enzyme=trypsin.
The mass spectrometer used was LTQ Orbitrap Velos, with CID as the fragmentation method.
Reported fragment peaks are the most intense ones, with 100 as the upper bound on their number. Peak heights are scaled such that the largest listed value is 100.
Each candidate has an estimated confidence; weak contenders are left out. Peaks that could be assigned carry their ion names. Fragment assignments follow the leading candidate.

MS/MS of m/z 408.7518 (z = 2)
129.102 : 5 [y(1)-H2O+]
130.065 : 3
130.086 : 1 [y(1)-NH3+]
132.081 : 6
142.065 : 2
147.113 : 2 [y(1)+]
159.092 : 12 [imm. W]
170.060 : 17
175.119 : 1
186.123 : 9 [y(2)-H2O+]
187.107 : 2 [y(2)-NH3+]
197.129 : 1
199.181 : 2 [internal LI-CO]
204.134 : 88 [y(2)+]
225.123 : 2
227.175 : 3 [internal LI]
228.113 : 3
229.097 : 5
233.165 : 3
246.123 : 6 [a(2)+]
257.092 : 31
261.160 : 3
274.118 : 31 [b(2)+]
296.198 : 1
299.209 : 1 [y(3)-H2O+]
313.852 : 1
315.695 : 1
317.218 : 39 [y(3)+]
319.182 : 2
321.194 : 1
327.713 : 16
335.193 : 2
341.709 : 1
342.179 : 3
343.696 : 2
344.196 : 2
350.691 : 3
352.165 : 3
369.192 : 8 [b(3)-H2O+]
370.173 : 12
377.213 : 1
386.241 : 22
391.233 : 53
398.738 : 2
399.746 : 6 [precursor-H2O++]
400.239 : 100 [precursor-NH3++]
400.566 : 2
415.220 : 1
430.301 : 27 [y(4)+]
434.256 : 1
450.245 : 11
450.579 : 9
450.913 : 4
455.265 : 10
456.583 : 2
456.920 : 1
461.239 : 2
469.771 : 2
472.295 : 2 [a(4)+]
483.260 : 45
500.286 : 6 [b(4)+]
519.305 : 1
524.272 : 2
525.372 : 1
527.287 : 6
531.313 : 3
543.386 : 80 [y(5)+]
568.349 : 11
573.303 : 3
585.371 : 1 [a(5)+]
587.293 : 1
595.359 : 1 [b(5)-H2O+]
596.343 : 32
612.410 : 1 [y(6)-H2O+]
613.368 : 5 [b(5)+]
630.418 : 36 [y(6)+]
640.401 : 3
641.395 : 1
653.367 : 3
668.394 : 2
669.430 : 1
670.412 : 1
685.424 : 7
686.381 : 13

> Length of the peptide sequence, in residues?
Residue count: 7.

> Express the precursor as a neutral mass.
The expression (m/z − 1.00728) × 2 evaluates to 815.489 Da.

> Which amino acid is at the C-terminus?
It is lysine (K).

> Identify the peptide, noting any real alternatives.
WSLIIGK, 99%

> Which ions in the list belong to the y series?
y1, y2, y3, y4, y5 and y6.

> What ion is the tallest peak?
The peak at m/z 400.239 belongs to precursor-NH3++, i.e. the whole peptide after loss of ammonia.

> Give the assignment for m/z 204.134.
The ion y(2)+ accounts for m/z 204.134: the last 2 residues (GK), charge 1+.

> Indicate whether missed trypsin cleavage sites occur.
No.